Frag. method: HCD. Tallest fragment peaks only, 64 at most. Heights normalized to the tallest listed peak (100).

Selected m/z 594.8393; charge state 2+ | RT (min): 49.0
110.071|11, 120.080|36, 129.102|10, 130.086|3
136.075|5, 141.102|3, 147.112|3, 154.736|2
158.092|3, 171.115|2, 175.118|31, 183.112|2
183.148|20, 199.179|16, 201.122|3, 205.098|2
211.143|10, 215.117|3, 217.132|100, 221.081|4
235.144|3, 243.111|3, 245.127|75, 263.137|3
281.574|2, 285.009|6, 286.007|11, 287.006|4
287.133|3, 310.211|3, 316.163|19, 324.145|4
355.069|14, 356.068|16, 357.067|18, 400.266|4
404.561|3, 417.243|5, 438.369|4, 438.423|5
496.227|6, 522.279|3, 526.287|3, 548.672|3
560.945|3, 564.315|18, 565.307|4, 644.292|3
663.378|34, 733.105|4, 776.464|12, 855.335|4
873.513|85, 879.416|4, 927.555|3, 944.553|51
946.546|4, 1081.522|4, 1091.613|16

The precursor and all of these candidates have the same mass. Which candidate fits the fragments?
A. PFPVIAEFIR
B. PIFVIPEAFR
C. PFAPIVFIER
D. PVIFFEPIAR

Option C, PFAPIVFIER.

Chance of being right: 99%
Peaks accounted for: a2 (217.132); y7 (873.513); b2 (245.127); y8 (944.553); imm(F) (120.080); y5 (663.378); y1 (175.118); internal-PI-CO (183.148); b3 (316.163); y4 (564.315); y9 (1091.613); y6 (776.464); internal-PI (211.143); y3 (417.243); internal-PIV (310.211); y2-NH3 (287.133); y1-NH3 (158.092)